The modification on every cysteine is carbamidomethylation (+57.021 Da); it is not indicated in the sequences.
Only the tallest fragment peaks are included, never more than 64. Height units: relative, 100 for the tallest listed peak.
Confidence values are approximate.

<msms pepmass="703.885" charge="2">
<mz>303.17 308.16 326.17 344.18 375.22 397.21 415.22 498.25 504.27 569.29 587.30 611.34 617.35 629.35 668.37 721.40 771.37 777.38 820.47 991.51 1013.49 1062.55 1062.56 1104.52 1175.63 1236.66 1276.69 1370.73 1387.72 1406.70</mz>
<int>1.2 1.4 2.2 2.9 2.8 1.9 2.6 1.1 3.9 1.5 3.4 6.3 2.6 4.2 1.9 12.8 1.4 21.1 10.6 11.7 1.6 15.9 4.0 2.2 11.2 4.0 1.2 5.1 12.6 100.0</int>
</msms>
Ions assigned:
- 721.40: y6
- 820.47: y7
- 1236.66: y10
- 587.30: b5
- 569.29: b5-H2O
- 668.37: b6-H2O
ID: VADSK[hydroxyisobutyryl]VGTQFIR (uncertain, 40%)
Measured neutral mass: 1405.755 Da

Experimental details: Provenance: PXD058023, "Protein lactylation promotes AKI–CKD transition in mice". Source organism: Mus musculus. Sample conditions: material: kidney. Cleavage enzyme: trypsin. Analysis was carried out on timsTOF Pro. The software merged each recognised isotope cluster into one peak at charge 1.